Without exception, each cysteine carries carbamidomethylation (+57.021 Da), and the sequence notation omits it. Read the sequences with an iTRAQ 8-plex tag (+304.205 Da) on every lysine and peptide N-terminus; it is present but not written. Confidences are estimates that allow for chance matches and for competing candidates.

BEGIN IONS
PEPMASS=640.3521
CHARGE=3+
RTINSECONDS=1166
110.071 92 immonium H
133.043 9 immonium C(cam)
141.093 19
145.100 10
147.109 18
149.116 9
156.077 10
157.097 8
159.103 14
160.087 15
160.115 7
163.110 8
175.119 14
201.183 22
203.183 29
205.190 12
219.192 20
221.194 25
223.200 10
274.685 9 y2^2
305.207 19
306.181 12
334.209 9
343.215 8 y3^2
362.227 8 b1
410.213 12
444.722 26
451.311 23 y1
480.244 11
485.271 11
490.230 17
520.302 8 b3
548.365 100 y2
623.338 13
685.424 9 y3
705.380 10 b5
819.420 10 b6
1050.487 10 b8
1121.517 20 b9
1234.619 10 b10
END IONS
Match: GGTGQNCAALHPK
Estimated confidence: 99%
Modified residues: only the fixed ones
Theoretical neutral mass: 1918.0304 Da
Matched intensity: 46%
Bonds covered: 9 of 12
From protein: Lectin D (C7M84_010890, A0A423T2W8)
Residues: 126-138
Species: Penaeus vannamei
Observed mass: 1918.034 Da

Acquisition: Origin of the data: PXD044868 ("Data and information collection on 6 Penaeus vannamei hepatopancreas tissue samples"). The sample was prepared from Penaeus vannamei. Sample conditions: material: hepatopancreas; treatment: white spot syndrome virus infection; time: 12 h post infection. The protein sample was treated with trypsin for digestion. The instrument used was Q Exactive HF.